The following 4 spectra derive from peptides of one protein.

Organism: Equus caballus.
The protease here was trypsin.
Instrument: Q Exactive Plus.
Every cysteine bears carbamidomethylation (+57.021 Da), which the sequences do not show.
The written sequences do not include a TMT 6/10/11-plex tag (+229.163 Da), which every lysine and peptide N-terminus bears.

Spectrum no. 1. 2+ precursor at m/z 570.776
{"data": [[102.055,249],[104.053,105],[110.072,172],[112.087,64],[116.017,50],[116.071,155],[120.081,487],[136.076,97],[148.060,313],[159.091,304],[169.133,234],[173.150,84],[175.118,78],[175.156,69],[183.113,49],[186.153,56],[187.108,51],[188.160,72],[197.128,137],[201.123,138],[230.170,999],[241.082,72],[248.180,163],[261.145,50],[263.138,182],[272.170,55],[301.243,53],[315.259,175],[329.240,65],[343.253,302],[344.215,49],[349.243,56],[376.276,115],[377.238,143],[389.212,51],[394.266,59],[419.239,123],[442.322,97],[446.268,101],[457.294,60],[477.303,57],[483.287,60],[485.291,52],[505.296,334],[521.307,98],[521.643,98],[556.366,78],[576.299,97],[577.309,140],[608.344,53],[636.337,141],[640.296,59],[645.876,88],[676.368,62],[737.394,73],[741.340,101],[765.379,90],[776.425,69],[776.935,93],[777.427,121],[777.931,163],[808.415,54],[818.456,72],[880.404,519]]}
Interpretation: FQMEDLE
P(correct): 98%
Next best: -
Interpreted peaks:
ion	m/z
imm(E)	102.055
imm(M)	104.053
imm(F)	120.081
y1	148.060
cleaved tag	230.170
y2	261.145
a1	349.243
b1	377.238
a2	477.303
b2	505.296
a3	608.344
b3	636.337
b4	765.379
b5	880.404

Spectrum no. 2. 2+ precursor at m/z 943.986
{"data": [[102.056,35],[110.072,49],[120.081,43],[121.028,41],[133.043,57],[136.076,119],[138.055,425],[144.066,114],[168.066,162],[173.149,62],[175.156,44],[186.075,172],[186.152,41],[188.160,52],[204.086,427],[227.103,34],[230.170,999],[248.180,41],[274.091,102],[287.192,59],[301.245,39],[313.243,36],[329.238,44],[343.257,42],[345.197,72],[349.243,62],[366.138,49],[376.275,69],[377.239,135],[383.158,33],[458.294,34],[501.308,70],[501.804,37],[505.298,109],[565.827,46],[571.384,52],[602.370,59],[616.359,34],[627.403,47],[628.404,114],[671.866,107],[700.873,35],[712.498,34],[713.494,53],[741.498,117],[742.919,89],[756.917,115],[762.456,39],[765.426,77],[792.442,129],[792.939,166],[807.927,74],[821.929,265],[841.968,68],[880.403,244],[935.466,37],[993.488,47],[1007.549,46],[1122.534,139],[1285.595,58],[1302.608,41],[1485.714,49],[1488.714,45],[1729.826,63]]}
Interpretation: FQMEDLEYKPE
P(correct): 99%
Next best: -
Interpreted peaks:
ion	m/z
imm(E)	102.056
imm(F)	120.081
imm(Y)	136.076
y2-H2O	227.103
cleaved tag	230.170
a1	349.243
b1	377.239
b2	505.298
y3	602.370
y4	765.426
b9++	821.929
b5	880.403
prec-NH3++	935.466
b6	993.488
y6	1007.549
b7	1122.534
b8	1285.595

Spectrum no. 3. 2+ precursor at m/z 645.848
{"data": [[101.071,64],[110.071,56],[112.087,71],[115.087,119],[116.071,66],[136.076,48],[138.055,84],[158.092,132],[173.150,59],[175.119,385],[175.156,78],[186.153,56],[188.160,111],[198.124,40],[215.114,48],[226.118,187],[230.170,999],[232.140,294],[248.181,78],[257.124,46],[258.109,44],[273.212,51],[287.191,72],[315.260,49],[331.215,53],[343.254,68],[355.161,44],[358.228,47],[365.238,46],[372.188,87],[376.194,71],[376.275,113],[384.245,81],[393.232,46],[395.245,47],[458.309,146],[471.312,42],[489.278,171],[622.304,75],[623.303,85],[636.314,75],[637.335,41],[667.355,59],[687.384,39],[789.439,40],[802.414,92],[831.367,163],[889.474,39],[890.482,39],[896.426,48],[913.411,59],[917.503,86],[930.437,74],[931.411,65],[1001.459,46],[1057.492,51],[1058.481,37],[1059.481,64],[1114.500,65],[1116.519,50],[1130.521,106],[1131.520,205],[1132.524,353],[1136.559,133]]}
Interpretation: LQSEDSQVR
P(correct): 99%
Next best: -
Interpreted peaks:
ion	m/z
imm(Q)	101.071
imm(R-NH3)	112.087
y1-NH3	158.092
y1	175.119
cleaved tag	230.170
a1	315.260
b1	343.254
b2	471.312
y4	489.278
prec-NH3++	637.335
b4	687.384
b5	802.414
y8-NH3	931.411

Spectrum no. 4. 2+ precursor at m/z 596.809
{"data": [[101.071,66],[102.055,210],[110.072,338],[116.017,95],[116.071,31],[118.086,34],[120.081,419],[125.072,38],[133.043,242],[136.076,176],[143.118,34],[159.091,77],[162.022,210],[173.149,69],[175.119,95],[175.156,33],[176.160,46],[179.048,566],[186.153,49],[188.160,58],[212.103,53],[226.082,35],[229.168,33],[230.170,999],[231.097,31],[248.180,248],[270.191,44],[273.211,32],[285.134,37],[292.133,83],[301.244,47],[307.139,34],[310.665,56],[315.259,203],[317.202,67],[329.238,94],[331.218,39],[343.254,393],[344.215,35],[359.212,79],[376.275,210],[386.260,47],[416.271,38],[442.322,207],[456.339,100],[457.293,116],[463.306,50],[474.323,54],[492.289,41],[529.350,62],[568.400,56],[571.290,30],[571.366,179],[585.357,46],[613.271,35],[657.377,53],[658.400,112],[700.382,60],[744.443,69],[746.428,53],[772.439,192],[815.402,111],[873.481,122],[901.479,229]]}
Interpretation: ILDSNELC
P(correct): 99%
Next best: -
Interpreted peaks:
ion	m/z
imm(E)	102.055
imm(C(cam))	133.043
y1	179.048
cleaved tag	230.170
y2	292.133
a1	315.259
b1	343.254
b2	456.339
b3	571.366
b4	658.400
a5	744.443
b5	772.439
b6	901.479

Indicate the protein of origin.
Alpha-2-macroglobulin like 1 (A2ML1, F6YA47).

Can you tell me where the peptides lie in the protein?
FQMEDLE (420-426), FQMEDLEYKPE (420-430), LQSEDSQVR (725-733), ILDSNELC (877-884).

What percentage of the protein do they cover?
They cover 2% of the protein, 28 of its 1459 residues.